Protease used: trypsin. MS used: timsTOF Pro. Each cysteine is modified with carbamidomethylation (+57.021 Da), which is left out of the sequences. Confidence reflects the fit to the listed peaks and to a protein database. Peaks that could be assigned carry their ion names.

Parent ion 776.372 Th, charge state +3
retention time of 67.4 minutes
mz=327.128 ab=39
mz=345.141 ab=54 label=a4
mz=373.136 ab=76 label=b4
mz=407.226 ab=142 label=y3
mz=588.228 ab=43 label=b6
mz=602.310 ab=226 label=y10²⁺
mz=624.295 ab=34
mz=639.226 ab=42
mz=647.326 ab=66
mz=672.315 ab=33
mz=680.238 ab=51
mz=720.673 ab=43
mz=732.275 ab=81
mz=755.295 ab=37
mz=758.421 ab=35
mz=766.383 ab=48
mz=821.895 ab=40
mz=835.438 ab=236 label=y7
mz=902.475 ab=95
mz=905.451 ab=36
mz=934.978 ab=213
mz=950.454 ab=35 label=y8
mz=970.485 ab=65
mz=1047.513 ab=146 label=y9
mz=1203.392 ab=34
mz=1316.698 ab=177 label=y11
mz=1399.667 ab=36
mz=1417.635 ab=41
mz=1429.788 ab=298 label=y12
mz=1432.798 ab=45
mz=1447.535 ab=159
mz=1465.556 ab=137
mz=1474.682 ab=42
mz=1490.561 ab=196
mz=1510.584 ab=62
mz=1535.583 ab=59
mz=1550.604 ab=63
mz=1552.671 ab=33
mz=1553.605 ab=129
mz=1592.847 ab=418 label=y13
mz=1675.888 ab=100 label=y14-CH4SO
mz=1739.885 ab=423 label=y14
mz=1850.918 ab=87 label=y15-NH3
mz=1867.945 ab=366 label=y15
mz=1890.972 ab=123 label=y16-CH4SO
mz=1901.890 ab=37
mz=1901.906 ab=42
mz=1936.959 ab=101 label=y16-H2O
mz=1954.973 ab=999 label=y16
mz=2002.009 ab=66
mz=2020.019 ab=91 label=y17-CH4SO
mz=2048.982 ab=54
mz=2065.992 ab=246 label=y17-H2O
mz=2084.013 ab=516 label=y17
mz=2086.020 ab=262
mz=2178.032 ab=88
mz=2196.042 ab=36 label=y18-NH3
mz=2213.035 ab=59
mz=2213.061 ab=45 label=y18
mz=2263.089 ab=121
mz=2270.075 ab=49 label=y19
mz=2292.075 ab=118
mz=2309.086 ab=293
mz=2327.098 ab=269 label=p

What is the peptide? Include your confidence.
GGEESQM[Oxidation]YLIRPDPLSMPYK
Confidence: very high

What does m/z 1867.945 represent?
m/z 1867.945 = y15; the last 15 residues (QMYLIRPDPLSMPYK), charge 1+.

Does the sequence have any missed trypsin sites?
It has none.

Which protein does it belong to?
Fibrinogen beta chain (fgb, A0A6P6JKQ8, Carassius auratus), residues 244 to 263 (shared; other genes: 11).

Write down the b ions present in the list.
b4 and b6.